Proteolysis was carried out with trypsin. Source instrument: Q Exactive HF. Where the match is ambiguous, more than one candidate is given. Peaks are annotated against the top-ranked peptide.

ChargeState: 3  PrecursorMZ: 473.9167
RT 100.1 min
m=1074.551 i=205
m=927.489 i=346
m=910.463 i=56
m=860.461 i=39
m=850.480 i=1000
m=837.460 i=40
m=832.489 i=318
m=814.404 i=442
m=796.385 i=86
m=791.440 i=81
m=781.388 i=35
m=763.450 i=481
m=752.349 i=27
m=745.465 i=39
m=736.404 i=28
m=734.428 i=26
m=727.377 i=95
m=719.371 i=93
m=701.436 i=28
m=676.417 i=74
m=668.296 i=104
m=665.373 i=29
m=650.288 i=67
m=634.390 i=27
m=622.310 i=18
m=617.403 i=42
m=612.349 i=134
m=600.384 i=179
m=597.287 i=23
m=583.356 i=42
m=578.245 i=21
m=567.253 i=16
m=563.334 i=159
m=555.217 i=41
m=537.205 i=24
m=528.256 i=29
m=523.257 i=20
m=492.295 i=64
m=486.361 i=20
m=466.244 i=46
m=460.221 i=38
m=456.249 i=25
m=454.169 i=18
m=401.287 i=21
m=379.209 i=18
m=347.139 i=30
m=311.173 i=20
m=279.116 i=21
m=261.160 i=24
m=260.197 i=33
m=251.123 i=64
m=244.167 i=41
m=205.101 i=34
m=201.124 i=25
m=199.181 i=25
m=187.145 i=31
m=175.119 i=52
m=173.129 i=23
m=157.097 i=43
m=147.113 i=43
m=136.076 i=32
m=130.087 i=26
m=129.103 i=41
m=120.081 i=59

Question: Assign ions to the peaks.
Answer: 147.113 = y1, 260.197 = y2, 612.349 = y5, 727.377 = y6, 814.404 = y7, 927.489 = y8, 1074.551 = y9, 129.103 = y1-H2O, 130.087 = y1-NH3, 796.385 = y7-H2O, 910.463 = y8-NH3, 187.145 = a2, 454.169 = internal SDHN, 466.244 = internal HNTI, 120.081 = F immonium

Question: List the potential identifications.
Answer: LTMFLSDHNTIK
ID confidence: 99%
Apparently also in the isolation window: LSQMLIIK, charge 2, m/z 473.29; its peaks: 201.124 = b2, 460.221 = b4, 486.361 = y4, 617.403 = y5, 745.465 = y6